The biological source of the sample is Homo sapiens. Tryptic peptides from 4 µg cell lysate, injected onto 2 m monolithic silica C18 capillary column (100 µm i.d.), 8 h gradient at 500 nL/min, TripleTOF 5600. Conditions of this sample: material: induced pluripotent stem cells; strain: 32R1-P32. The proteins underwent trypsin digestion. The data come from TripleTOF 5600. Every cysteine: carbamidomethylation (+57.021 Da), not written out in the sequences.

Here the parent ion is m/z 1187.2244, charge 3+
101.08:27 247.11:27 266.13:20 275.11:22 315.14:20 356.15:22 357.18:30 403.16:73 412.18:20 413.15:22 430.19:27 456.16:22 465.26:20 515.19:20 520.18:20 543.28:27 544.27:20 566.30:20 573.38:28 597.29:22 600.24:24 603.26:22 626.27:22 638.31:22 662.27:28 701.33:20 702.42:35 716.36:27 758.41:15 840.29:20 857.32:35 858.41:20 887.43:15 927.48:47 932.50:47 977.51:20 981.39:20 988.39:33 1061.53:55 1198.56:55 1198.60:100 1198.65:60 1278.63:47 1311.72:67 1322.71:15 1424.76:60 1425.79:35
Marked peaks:
y5: 573.38
y6: 702.42
y8: 932.50
y9: 1061.53
y10: 1198.60
y12: 1424.76
y15 2+: 927.48
b3-H2O: 403.16
b8-NH3: 988.39
Plausible peptides:
- EYQQNNDIGEESTVVWQDLIHETEEAITLR | 0.60
- something else | 0.40
Neutral mass: 3558.651 Da